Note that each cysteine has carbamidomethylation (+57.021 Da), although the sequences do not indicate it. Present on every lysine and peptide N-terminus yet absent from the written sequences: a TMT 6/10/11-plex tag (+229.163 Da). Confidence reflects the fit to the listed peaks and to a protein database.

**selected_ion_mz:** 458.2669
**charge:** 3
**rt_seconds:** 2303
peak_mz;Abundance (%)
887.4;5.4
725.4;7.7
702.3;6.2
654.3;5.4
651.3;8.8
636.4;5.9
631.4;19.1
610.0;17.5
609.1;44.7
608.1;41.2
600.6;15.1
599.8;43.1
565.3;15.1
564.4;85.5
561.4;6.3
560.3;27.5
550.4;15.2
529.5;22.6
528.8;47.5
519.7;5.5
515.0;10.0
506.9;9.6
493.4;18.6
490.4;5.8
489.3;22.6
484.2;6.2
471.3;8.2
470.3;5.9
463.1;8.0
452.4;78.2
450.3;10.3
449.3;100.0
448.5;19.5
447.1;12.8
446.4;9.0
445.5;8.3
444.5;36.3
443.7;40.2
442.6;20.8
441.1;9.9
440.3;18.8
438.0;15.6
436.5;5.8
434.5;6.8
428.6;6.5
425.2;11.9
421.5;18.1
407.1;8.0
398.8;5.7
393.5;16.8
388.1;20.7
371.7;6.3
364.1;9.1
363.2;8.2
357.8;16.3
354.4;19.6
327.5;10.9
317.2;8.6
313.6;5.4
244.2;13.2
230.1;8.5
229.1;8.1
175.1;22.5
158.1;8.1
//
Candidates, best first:
1. TRPSAAATAAAR (high, 99%)
Calculated monoisotopic mass: 1371.7786 Da
Mass error: +0.2 ppm
Share of listed intensity explained: 45%
Bonds covered: 9 of 11
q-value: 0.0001
Protein match: Nucleolar MIF4G domain-containing protein 1 (NOM1, Q5C9Z4)
Species: Homo sapiens
Stretches of unproven order: T1-R2, P3-S4
Explained peaks:
- y1, 175.1
- y3, 317.2
- y4, 388.1
- y5, 489.3
- y6, 560.3
- y7, 631.4
- y8, 702.3
- y10^2, 443.7
- b2^2, 244.2
- b5^2, 371.7
- b6^2, 407.1
- b8^2, 493.4
- b9^2, 528.8
- b10^2, 564.4
- b11^2, 599.8
- y1-NH3, 158.1
- y2-NH3, 229.1
- y5-H2O, 471.3
- b2-NH3, 470.3
- b4-NH3, 654.3
- b5-NH3, 725.4
- parent-H2O^3, 452.4
- y5 M+1, 490.4
- y6 M+1, 561.4

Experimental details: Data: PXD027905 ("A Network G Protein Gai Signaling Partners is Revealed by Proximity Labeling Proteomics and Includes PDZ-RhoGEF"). Sample organism: Homo sapiens. Proteins were digested with trypsin. Fragment spectra were generated by CID and measured on Orbitrap Fusion. Low-resolution MS/MS; allow 0.5 m/z on fragment masses.